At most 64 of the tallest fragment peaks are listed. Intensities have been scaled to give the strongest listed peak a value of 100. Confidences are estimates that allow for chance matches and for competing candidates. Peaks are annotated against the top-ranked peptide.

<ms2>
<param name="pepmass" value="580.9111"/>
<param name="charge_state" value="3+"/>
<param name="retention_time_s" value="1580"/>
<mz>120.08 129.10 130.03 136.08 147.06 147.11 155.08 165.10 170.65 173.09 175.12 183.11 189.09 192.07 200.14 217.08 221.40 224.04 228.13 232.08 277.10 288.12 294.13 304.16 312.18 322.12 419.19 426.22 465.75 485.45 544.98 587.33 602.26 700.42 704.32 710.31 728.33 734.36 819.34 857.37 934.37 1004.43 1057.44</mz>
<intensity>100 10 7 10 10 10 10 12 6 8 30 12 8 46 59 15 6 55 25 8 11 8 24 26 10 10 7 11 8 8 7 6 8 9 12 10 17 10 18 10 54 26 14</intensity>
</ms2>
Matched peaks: 120.08 -> imm(F), 175.12 -> y1, 288.12 -> int SEA, 294.13 -> a2, 312.18 -> y2, 322.12 -> b2, 426.22 -> y3, 602.26 -> y9++, 710.31 -> y11++, 728.33 -> y5, 857.37 -> y6, 1004.43 -> y7
Assignment: FC(pam)SEAQFEC(pam)QNHR, probability 99%
Elemental formula: C72H105N23O24S2; Calculated monoisotopic mass: 1739.7144 Da; Explained intensity: 34%; Backbone bonds with an ion: 8 of 12; Taxon: Mus musculus; Order taken from the database: F1-C2, S3-E4, A5-Q6, C9-Q10

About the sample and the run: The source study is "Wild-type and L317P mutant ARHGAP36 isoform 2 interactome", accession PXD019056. The specimen is from Mus musculus. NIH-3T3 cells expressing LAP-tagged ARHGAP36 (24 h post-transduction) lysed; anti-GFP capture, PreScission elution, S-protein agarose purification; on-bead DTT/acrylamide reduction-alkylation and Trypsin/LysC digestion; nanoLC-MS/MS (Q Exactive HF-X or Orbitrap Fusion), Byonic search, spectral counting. Sample details: strain: NIH-3T3; material: fibroblast cells; treatment: retroviral transduction of ARHGAP36-LAP; time: 24 hours after transduction; medium: DMEM with 10% calf serum; extract: LAP tandem affinity purification (anti-GFP and S-protein beads), on-bead digest. The peptides result from digestion with trypsin.